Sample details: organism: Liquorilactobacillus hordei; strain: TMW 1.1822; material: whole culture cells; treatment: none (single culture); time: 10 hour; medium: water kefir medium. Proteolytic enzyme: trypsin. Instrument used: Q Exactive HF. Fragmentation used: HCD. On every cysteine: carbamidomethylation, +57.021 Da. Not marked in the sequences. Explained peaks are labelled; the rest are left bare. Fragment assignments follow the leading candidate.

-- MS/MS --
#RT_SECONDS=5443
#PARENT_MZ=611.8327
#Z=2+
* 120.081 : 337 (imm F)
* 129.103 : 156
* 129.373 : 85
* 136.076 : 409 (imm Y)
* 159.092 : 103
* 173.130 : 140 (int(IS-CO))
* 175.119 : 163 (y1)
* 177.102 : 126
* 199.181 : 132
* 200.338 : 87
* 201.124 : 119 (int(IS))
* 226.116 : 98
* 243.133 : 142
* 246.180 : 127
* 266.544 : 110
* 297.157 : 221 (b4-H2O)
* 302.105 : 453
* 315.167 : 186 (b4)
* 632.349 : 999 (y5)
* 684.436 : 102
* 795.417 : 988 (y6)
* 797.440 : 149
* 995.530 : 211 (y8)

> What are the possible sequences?
GGISIYPFVNR
Probability: 0.99

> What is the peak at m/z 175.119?
Peak m/z 175.119 -> y1: the last residue (R), charge 1+.

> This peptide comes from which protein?
NADPH-dependent 7-cyano-7-deazaguanine reductase (queF, A0A3S6QVR3, Liquorilactobacillus hordei), residues 132 to 142.

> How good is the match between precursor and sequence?
m/z calculated: 611.8326. Resulting error: +0.2 ppm.